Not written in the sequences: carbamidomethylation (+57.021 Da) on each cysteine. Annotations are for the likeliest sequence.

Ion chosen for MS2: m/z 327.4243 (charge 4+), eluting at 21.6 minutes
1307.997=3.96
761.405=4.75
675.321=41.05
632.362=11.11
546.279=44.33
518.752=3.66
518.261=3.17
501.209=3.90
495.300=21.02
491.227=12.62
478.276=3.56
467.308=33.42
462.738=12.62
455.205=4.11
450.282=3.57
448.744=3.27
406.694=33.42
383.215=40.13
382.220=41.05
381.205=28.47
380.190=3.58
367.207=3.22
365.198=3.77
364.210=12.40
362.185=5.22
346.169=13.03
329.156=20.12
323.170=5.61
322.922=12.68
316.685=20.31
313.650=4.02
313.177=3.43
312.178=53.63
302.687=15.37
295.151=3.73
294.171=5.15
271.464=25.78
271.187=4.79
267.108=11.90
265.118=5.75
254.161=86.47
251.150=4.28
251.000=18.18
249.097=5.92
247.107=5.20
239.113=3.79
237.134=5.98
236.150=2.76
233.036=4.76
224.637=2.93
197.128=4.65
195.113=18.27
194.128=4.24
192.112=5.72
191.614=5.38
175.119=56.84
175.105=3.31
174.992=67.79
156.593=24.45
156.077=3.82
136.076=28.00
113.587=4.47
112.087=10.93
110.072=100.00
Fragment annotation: y1 +R (175.119), y2 +H (312.178), y2++ (156.593), y3 +A (383.215), y3++ (192.112), y4 +Y (546.279), y5 +E (675.321), y6++ +H (406.694), y6+++ (271.464), b2 +RP (254.161), b3 +Q (382.220), b3++ (191.614), b4 +L (495.300), b5 +H (632.362), b5++ (316.685), b6 +E (761.405), b6++ (381.205), b7++ +Y (462.738), y2-NH3 (295.151), y5-H2O++ (329.156), y8-H2O++ (518.261), y8-NH3++ (518.752), b2-H2O (236.150), b2-NH3 (237.134), b3-H2O (364.210), b4-NH3 (478.276), a4 (467.308), precursor-H2O++++ (322.922), precursor-NH3++++ (323.170), int. HE-CO (239.113), int. HE-H2O (249.097), int. LH (251.150), int. HE (267.108), int. LHE-H2O (362.185), int. LHE (380.190), int. HEYA (501.209), imm(H) (110.072), imm(R-NH3) (112.087), imm(Y) (136.076)
Hits:
#1 RPQLHEYAHR, 99%
Formula: C57H87N21O15; From protein: Tumor necrosis factor receptor superfamily member 19 (TNFRSF19, Q9NS68); Location: 223-232; Protein's organism: Homo sapiens; Residues whose order the peaks leave open: R1-P2

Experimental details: Species: Homo sapiens. Ion dissociation was performed by HCD.